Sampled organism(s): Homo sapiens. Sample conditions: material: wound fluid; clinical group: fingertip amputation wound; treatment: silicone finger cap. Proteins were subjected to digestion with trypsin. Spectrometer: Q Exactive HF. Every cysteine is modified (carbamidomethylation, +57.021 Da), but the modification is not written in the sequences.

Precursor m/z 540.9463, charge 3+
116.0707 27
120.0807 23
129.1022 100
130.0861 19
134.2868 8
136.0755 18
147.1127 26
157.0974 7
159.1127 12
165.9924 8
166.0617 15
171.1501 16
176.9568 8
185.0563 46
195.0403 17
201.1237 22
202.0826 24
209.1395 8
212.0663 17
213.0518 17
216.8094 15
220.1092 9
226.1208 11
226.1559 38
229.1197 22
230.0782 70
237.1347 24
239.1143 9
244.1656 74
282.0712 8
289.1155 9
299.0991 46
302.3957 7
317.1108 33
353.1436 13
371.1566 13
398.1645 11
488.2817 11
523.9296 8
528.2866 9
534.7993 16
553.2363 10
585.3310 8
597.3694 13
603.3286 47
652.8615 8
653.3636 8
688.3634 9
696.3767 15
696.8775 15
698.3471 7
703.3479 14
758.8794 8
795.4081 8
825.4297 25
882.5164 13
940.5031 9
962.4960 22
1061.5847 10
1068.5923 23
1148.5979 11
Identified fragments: 147.1127: y1 +K | 244.1656: y2 +P | 597.3694: y5 +PQK | 882.5164: y7 +ER | 1068.5923: y8 +W | 534.7993: y8^2+ | 603.3286: y9^2+ +H | 652.8615: y10^2+ +V | 696.3767: y11^2+ +S | 230.0782: b2 +DN | 317.1108: b3 +S | 553.2363: b5 +VH | 129.1022: y1-H2O | 130.0861: y1-NH3 | 226.1559: y2-H2O | 212.0663: b2-H2O | 213.0518: b2-NH3 | 299.0991: b3-H2O | 398.1645: b4-H2O | 202.0826: a2 | 289.1155: a3 | 209.1395: int. VH-CO | 237.1347: int. VH | 653.3636: y10^2+ iso1 | 696.8775: y11^2+ iso1
Best candidate: DNSVHWERPQKPK (prob. 0.99)
Modified residues: none
Elemental formula: C71H109N23O21
Monoisotopic mass: 1619.8168 Da
Precursor mass error: +0.1 ppm
Bond coverage: 8 of 12
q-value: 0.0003
Taxon: Homo sapiens